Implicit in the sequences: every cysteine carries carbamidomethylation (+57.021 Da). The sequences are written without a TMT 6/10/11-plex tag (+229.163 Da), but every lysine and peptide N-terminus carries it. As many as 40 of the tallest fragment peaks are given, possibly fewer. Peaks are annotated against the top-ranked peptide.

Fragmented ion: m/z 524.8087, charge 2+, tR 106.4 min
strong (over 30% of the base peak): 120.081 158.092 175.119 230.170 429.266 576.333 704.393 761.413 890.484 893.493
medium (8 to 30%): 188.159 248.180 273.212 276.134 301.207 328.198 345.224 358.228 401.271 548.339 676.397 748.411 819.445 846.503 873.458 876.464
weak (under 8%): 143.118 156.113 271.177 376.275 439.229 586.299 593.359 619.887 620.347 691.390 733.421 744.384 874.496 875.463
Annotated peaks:
175.119	y1 +R
345.224	y3 +GL
620.347	y5 +FQ
691.390	y6 +A
748.411	y7 +G
301.207	b1 +A
358.228	b2 +G
429.266	b3 +A
576.333	b4 +F
704.393	b5 +Q
761.413	b6 +G
874.496	b7 +L
158.092	y1-NH3
271.177	y2-NH3
328.198	y3-NH3
744.384	b6-NH3
273.212	a1
401.271	a3
548.339	a4
676.397	a5
733.421	a6
846.503	a7
276.134	int(FQ)
120.081	imm(F)
230.170	intact tag
Call: AGAFQGLR
How sure: very high
Mods: only the fixed ones
Calculated mass: 1047.6028 Da
Matched intensity: 70%
Cleavages seen: 7 of 7
Source protein: Leucine-rich alpha-2-glycoprotein (LRG1, P02750)
Residues: 253-260

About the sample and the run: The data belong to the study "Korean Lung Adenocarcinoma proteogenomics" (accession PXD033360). The sample derives from Homo sapiens. Recorded for this sample: material: lung tissue; clinical group: never-smoker lung adenocarcinoma without EGFR or ALK alteration; extract: tryptic peptides, high-pH reversed-phase fraction, global proteome; fraction: 6. The proteins underwent trypsin digestion. Fragment spectra were generated by HCD and measured on Q Exactive.